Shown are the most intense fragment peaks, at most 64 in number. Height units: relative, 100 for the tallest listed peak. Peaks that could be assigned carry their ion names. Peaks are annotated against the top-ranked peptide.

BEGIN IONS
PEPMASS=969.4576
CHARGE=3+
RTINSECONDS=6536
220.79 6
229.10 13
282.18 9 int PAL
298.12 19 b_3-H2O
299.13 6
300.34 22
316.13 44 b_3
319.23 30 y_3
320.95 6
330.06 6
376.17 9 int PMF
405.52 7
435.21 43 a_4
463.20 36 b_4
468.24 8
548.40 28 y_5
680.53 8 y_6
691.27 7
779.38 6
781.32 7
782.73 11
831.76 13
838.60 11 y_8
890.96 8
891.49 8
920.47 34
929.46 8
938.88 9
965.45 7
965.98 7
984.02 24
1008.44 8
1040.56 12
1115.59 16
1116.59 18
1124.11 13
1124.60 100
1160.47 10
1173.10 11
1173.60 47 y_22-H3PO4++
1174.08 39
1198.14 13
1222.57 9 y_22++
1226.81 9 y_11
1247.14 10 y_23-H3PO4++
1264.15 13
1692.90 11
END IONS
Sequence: SPMFPALGEAS[Phospho]S[Phospho]DDDLFQSAK[Label:2H(4)]PK[Label:2H(4)]PAK[Label:2H(4)], 0.85
Calculated mass: 2905.3400 Da | Matched intensity: 39% | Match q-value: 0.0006 | Precursor neutral mass: 2905.351 Da

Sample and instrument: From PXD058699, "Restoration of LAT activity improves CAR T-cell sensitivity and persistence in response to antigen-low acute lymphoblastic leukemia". The sample under study is from Homo sapiens. Recorded for this sample: strain: Jurkat (CD22BBz CAR clone) co-incubated with NALM6; material: cells; time: 15 min co-incubation; extract: phosphopeptides (TiO2 and Fe-NTA enrichment); fraction: high pH fraction 6. Digestion enzyme: trypsin. Instrument = Q Exactive HF-X; fragmentation = HCD.